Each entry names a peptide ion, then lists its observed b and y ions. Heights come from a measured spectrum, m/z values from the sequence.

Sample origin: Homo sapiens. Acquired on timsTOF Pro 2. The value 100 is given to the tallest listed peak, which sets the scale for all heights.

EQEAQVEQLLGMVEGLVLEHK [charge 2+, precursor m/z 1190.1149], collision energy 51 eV
```text
526.298 57 [y4]
625.367 31 [y5]
685.315 63 [b6]
924.515 50 [y8]
1023.583 16 [y9]
1055.500 49 [b9]
1168.584 100 [b10]
```

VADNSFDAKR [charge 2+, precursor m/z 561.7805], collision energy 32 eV
```text
286.140 69 [b3]
489.278 100 [y4]
723.378 46 [y6]
837.421 71 [y7]
1023.485 87 [y9]
```

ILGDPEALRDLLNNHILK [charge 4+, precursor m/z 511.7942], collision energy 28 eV
```text
260.197 14 [y2]
399.224 66 [b4]
510.340 35 [y4]
624.383 30 [y5]
710.425 100 [y12(2+)]
738.426 31 [y6]
774.946 43 [y13(2+)]
823.473 14 [y14(2+)]
```

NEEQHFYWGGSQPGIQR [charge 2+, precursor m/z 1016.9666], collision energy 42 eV
```text
373.135 51 [b3]
501.194 100 [b4]
570.336 68 [y5]
638.253 71 [b5]
785.321 51 [b6]
899.469 88 [y9]
948.385 29 [b7]
1085.549 61 [y10]
1134.464 54 [b8]
1248.612 71 [y11]
1335.539 27 [b11]
1395.680 90 [y12]
```

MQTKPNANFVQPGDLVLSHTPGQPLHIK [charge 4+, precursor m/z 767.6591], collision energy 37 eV
```text
260.106 82 [b2]
361.154 69 [b3]
397.256 78 [y3]
443.216 34 [b8(2+)]
445.266 23 [y8(2+)]
489.249 22 [b4]
495.790 41 [y9(2+)]
516.750 76 [b9(2+)]
564.320 38 [y10(2+)]
607.393 35 [y5]
607.836 11 [y11(2+)]
630.314 25 [b11(2+)]
700.345 9 [b6]
735.451 12 [y6]
771.382 65 [b7]
827.967 30 [y15(2+)]
856.478 21 [y16(2+)]
885.425 29 [b8]
889.525 100 [y8]
905.005 93 [y17(2+)]
969.034 36 [y18(2+)]
990.573 51 [y9]
1018.568 21 [y19(2+)]
1032.493 37 [b9]
1127.632 9 [y10]
1131.562 20 [b10]
1214.664 9 [y11]
1259.620 22 [b11]
1279.645 38 [b24(2+)]
1327.748 34 [y12]
1426.817 10 [y13]
```

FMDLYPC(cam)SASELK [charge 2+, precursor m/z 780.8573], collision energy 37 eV
```text
279.116 13 [b2]
394.143 100 [b3]
476.271 12 [y4]
507.227 16 [b4]
547.309 25 [y5]
634.341 12 [y6]
670.291 5 [b5]
767.343 10 [b6]
794.371 5 [y7]
891.424 63 [y8]
1054.487 22 [y9]
1167.571 5 [y10]
1282.598 9 [y11]
1413.639 5 [y12]
1414.602 6 [b12]
```